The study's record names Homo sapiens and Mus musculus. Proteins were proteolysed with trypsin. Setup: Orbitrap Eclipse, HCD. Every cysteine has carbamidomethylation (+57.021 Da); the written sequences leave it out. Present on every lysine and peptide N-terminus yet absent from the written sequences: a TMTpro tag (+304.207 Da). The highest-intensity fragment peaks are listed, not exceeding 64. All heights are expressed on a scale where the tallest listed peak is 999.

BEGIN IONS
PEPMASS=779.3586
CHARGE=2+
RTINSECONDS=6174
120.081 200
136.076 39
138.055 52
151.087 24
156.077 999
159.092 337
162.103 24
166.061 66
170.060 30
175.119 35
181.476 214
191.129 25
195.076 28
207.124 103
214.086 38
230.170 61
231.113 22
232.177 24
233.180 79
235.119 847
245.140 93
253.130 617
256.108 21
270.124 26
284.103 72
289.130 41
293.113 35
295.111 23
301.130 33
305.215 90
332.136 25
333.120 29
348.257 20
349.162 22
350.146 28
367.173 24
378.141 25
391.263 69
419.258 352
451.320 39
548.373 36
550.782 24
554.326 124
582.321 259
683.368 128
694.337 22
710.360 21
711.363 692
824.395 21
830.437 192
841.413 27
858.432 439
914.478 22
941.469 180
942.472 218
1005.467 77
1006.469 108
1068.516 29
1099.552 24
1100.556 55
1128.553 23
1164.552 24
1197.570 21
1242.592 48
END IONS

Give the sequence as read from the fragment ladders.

A precursor at m/z 779.3586 with charge 2+ means a neutral mass of 1556.703 Da.

The y ions, taken from the C-terminus, build up from water plus a proton (19.018):
y1 156.077: +137.059 = H
y2 253.130: +97.053 = P
y3 367.173: +114.043 = N
Last y ion to MH+: 1190.54 = residues not identified by this step

b series, reading in from the N-terminus, initial value a proton (1.007):
b1 419.258: +418.251 = N with the terminal +304.21
b2 582.321: +163.063 = Y
b3 711.363: +129.042 = E
b4 858.432: +147.069 = F
b5 1005.467: +147.035 = M(+15.99)

b 1005.467 plus y 367.173 differs from the neutral mass plus two protons by 186.08 = W

The match is the peptide NYEFM[Oxidation]WNPH. Its calculated mass is 1556.704 Da.

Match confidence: 99%
Ion assignments: 156.077 [y1+]; 235.119 [y2-H2O+]; 711.363 [b3+]; 253.130 [y2+]; 858.432 [b4+]; 419.258 [b1+]; 159.092 [Imm-W]; 582.321 [b2+]; 120.081 [Imm-F]; 830.437 [a4+]; 941.469 [b5-CH4SO+]; 683.368 [a3+]; 554.326 [a2+]; 305.215 [cleaved tag]; 1005.467 [b5+]; 391.263 [a1+]; 136.076 [Imm-Y]; 293.113 [internal-YE]; 301.130 [internal-WN]; 350.146 [y3-NH3+]; 841.413 [b4-NH3+]; 367.173 [y3+]; 295.111 [internal-FM[Oxidation]]; 349.162 [y3-H2O+]; 694.337 [b3-NH3+]